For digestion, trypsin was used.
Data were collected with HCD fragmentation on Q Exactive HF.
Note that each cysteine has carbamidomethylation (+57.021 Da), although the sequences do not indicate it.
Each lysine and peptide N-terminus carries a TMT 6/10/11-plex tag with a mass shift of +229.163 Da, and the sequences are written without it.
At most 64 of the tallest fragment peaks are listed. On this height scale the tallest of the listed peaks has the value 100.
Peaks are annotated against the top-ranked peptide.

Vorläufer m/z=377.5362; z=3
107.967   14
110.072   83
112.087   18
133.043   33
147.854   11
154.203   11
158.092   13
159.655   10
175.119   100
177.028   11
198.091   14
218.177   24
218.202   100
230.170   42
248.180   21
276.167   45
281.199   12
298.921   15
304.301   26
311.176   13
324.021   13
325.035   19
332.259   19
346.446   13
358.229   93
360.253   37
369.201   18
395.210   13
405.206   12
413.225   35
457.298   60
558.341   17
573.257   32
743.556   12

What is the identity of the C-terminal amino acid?
Arginine, symbol R.

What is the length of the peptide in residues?
It has 7 residues.

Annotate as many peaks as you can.
y1 +R (175.12) | y2 +T (276.17) | y3 +H (413.23) | y4 +C (573.26) | b1 +Q (358.23) | b2 +V (457.30) | b3 +T (558.34) | y1-NH3 (158.09) | immonium H (110.07) | immonium R-NH3 (112.09) | immonium C(cam) (133.04) | tag ion (230.17)

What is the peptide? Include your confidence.
- QVTCHTR (99%)

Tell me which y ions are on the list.
y1, y2, y3 and y4.

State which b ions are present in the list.
b1, b2 and b3.